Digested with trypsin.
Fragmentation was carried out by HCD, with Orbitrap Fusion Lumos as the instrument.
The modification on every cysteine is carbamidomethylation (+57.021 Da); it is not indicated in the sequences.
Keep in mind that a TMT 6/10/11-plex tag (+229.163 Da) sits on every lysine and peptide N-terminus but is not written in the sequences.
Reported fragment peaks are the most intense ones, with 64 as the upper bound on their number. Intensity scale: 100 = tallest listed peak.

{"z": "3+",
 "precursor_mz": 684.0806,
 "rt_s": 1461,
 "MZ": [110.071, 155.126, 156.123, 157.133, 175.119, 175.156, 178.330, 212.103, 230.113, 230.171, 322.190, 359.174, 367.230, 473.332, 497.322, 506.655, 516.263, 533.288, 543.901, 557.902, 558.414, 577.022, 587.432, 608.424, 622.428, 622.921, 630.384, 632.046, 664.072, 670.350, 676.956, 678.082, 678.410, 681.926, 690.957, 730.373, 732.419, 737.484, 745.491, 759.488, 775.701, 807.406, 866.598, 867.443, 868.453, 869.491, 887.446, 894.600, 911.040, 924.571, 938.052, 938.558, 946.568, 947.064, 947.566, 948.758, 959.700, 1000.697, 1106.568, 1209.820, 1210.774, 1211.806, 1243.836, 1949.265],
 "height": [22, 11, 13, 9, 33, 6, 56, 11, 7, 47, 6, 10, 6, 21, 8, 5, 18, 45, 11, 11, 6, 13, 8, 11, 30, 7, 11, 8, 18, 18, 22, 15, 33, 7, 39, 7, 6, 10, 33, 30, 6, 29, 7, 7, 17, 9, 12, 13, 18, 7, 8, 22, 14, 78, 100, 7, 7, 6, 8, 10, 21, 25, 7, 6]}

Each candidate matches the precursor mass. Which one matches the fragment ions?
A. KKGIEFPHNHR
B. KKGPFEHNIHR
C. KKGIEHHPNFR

C.

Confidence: high
Explained peaks:
whole tag: 230.171
y4: 533.288
b6(2+): 690.957
precursor-NH3(3+): 678.410
y1: 175.119
b7(2+): 759.488
b5(2+): 622.428
y6: 807.406
b10(2+): 938.558
imm(H): 110.071
y4-NH3: 516.263
y5: 670.350
precursor-H2O(3+): 678.082
b4(2+): 557.902
int. PNF: 359.174
b1: 587.432
y9: 1106.568
b5: 1243.836
y10(2+): 732.419
y2: 322.190